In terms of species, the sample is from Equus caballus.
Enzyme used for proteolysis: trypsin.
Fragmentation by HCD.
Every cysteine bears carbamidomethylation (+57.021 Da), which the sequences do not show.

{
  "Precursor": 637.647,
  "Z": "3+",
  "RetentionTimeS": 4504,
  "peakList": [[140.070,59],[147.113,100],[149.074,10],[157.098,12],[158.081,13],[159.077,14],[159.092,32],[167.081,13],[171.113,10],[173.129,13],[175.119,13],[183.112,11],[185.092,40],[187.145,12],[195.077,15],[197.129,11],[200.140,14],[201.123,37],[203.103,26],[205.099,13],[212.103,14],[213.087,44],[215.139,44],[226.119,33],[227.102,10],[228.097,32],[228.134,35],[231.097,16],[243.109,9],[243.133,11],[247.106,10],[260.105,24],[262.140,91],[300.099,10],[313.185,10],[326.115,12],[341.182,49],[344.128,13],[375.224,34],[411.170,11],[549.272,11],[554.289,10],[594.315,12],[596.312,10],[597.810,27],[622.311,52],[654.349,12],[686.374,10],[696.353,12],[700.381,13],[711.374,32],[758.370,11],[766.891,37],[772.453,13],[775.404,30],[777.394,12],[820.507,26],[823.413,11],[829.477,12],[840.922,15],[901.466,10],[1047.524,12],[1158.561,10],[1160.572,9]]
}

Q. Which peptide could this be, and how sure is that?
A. ETMQNLNDRLASYLDK 99%

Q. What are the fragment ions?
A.
147.113 y1+
203.103 a2+
213.087 b2-H2O+
231.097 b2+
262.140 y2+
344.128 b3-H2O+
375.224 y3+
597.810 y10++
654.349 y11++
696.353 y6+
711.374 y12++
766.891 y13-NH3++
775.404 y13++
840.922 y14++

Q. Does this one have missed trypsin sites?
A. 1, on the C-terminal side of R9.

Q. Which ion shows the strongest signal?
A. m/z: 147.113 | Ion: y1+ | Description: the last residue (K), charge 1+

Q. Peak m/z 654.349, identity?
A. At m/z 654.349: y11++, corresponding to the last 11 residues (LNDRLASYLDK), charge 2+.